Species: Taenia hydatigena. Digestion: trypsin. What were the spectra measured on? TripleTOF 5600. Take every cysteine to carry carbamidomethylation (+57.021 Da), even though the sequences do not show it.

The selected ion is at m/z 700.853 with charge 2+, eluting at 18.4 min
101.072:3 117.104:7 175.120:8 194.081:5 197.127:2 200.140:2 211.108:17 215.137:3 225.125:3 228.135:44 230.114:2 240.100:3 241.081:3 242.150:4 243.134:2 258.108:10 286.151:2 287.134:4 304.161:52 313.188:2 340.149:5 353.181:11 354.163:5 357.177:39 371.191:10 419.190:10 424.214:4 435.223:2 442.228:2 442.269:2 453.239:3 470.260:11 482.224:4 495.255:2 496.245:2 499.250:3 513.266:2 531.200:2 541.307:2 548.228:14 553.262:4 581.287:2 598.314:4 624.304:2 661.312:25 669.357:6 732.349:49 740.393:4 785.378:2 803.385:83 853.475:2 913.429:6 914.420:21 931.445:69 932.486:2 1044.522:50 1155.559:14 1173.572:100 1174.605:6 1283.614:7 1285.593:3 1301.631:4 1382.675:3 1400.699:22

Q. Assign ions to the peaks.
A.
m/z 175.120: y1
m/z 304.161: y2
m/z 419.190: y3
m/z 548.228: y4
m/z 661.312: y5
m/z 732.349: y6
m/z 803.385: y7
m/z 931.445: y8
m/z 1044.522: y9
m/z 1173.572: y10
m/z 1301.631: y11
m/z 228.135: b2
m/z 357.177: b3
m/z 470.260: b4
m/z 598.314: b5
m/z 669.357: b6
m/z 740.393: b7
m/z 853.475: b8
m/z 286.151: y2-18
m/z 287.134: y2-17
m/z 531.200: y4-17
m/z 785.378: y7-18
m/z 913.429: y8-18
m/z 914.420: y8-17
m/z 1155.559: y10-18
m/z 1283.614: y11-18
m/z 211.108: b2-17
m/z 340.149: b3-17
m/z 453.239: b4-17
m/z 581.287: b5-17
m/z 200.140: a2
m/z 1400.699: p
m/z 215.137: int(EL-28)
m/z 225.125: int(EL-18)
m/z 230.114: int(QE-28)
m/z 242.150: int(LQ)
m/z 243.134: int(EL)
m/z 258.108: int(QE)
m/z 313.188: int(LQA)
m/z 353.181: int(QEL-18)
m/z 371.191: int(QEL)
m/z 442.228: int(ELQA)
m/z 499.250: int(QELQ)
m/z 101.072: imm(Q)

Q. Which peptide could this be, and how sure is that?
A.
- VQELQAALEDER: 99%

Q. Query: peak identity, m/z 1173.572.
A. The ion y10 accounts for m/z 1173.572: the last 10 residues (ELQAALEDER), charge 1+.